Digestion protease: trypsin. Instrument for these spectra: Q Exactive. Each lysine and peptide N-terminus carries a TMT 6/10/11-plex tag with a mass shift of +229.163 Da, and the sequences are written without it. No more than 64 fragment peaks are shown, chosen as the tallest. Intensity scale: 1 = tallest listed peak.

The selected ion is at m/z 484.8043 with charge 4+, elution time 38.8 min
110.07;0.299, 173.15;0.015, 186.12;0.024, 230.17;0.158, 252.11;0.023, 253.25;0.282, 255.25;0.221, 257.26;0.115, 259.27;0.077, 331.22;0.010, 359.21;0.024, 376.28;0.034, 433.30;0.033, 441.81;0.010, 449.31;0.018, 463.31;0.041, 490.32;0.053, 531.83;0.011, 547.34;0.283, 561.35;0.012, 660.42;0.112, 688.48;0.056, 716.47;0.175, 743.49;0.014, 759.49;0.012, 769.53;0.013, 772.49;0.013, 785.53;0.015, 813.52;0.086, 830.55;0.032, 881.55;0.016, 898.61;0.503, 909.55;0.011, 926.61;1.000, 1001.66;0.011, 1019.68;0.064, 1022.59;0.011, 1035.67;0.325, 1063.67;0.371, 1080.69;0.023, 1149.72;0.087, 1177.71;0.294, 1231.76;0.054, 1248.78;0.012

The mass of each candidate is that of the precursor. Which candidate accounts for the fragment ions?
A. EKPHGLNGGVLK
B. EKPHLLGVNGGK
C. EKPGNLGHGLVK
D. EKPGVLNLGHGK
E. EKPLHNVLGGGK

Which one? E, EKPLHNVLGGGK. Ion types: b and y; matched: 4 for A, 7 for B, 4 for C, 5 for D and 12 for E.

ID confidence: 99%
Ions assigned: 926.61 (b4), 898.61 (a4), 1063.67 (b5), 1035.67 (a5), 110.07 (imm(H)), 1177.71 (b6), 547.34 (y4), 716.47 (b2), 230.17 (cleaved tag), 660.42 (y5), 1149.72 (a6), 813.52 (b3), 688.48 (a2), 490.32 (y3), 376.28 (y1), 433.30 (y2), 359.21 (b1), 252.11 (int. HN), 785.53 (a3), 759.49 (y6), 331.22 (a1)